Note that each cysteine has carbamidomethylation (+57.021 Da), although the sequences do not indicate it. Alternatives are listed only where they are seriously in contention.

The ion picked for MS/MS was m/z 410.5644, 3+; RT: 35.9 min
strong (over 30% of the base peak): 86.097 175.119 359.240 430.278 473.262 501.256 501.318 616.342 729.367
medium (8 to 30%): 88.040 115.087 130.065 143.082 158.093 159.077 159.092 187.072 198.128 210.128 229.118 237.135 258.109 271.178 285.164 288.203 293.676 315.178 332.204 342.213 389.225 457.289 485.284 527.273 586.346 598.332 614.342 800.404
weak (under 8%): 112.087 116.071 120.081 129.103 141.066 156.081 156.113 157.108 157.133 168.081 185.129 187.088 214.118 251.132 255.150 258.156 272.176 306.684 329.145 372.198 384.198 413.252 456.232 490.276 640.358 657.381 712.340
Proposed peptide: RTGWLDAAALR, 0.99
Mods: none
Elemental formula: C54H88N18O15
Theoretical neutral mass: 1228.6677 Da
Precursor mass error: +3.0 ppm
Bond coverage: 9 of 10
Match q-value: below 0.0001
Residues whose order the peaks leave open: R1-T2
Identified fragments: 86.097 -> imm L/I; 88.040 -> imm D; 112.087 -> imm R-NH3; 115.087 -> int. AA-CO; 141.066 -> int. TG-H2O; 143.082 -> int. AA; 157.108 -> y1-H2O; 157.133 -> int. AL-CO; 158.093 -> b3(2+); 159.077 -> int. TG; 159.092 -> imm W; 175.119 -> y1; 185.129 -> int. AL; 187.072 -> int. DA; 214.118 -> int. AAA; 229.118 -> int. LD; 251.132 -> b4(2+); 258.109 -> int. DAA; 258.156 -> b2; 271.178 -> y2-NH3; 288.203 -> y2; 315.178 -> b3; 329.145 -> int. DAAA; 342.213 -> y3-NH3; 359.240 -> y3; 413.252 -> y4-NH3; 430.278 -> y4; 473.262 -> a4; 501.256 -> b4; 501.318 -> y5; 586.346 -> a5; 598.332 -> y6-H2O; 614.342 -> b5; 616.342 -> y6; 712.340 -> b6-NH3; 729.367 -> b6; 800.404 -> b7

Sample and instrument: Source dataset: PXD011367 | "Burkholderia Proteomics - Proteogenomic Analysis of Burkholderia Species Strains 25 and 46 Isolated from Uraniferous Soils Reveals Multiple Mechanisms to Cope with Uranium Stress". This one is from Burkholderia sp. H5.7(2011). The sample: strain: SRS-46; genome: SAMN08567954; material: cells; treatment: untreated (no uranium); dose: 0 µM uranium; time: 1 day; medium: 4 M medium with 0.04% yeast extract. Peptides were produced with trypsin as the protease. Spectra were acquired on Q Exactive.